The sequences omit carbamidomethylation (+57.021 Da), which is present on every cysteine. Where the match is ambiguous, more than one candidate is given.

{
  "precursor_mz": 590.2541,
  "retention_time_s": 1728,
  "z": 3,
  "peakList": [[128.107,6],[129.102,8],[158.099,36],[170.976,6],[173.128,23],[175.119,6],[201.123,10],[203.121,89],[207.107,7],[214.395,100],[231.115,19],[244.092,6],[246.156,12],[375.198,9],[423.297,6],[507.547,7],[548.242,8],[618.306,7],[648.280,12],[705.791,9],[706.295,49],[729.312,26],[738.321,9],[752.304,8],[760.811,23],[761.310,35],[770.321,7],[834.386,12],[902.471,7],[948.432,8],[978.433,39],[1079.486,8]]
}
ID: MVQDAEM[+15.9949]NKSEDEAR 99%
Mods: oxidation on M7 | Formula: C68H113N21O30S2 | Mass error: +0.1 ppm | Cleavages seen: 10 of 14 | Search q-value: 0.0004
Fragment matches:
175.119 → y1
246.156 → y2
375.198 → y3
706.295 → y6
834.386 → y7
948.432 → y8
548.242 → y9++
648.280 → y11++
705.791 → y12++
231.115 → b2
760.811 → y13-H2O++
761.310 → y13-NH3++
203.121 → a2
244.092 → internal-QD

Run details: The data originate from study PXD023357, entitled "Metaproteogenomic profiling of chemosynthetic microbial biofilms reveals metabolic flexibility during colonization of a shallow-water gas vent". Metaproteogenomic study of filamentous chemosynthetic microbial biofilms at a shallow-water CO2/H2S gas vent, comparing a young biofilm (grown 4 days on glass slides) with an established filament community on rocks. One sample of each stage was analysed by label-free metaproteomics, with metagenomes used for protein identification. Recorded for this sample: organism: microbial mat metagenome (Epsilon- and Gammaproteobacteria); material: filamentous microbial biofilm; setting: shallow-water marine gas vent, about 3 m depth; extract: total protein, Laemmli buffer and urea, in-gel trypsin digest; method: label-free nanoLC-MS/MS, C18, Q Exactive HF, data-dependent acquisition. enzyme=trypsin.